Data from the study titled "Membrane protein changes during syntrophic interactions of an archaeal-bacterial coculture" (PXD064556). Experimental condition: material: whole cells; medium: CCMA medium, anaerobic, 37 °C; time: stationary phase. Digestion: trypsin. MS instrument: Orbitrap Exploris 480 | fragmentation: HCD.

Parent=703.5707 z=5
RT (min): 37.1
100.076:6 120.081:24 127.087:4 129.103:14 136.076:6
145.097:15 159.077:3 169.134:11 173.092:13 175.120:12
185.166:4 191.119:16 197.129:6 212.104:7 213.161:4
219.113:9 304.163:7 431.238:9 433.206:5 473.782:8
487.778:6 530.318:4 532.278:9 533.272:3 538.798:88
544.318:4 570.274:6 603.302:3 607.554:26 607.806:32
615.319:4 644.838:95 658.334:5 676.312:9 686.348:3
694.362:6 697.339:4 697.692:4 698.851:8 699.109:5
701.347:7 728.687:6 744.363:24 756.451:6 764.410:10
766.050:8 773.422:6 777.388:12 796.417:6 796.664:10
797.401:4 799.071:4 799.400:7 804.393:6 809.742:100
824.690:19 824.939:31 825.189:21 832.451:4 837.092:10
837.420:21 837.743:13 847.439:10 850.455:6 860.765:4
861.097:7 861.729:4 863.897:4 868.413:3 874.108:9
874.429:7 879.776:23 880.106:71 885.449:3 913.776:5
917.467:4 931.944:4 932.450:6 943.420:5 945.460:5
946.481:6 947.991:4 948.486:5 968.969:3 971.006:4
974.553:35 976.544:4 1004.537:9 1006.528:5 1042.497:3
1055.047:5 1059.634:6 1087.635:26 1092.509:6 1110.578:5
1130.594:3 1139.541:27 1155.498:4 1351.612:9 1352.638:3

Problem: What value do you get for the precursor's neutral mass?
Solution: (m/z − 1.00728) × 5 = 3512.817 Da.

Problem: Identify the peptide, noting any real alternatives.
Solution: AFIERFPLLPVEEEGRLNDPDLRENFIER - 0.99

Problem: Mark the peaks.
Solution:
- y1, 175.120
- y2, 304.163
- y8++, 538.798
- y10++, 644.838
- y15+++, 615.319
- y16+++, 658.334
- y17+++, 701.347
- y18+++, 744.363
- y19+++, 777.388
- y20+++, 809.742
- y21+++, 847.439
- y23+++, 917.467
- b2, 219.113
- b6, 764.410
- b7++, 431.238
- b8, 974.553
- b8++, 487.778
- b9, 1087.635
- b9++, 544.318
- y7-NH3, 946.481
- y14-NH3++, 885.449
- a2, 191.119
- a9, 1059.634
- internal-PV-CO, 169.134
- internal-PV, 197.129
- immonium F, 120.081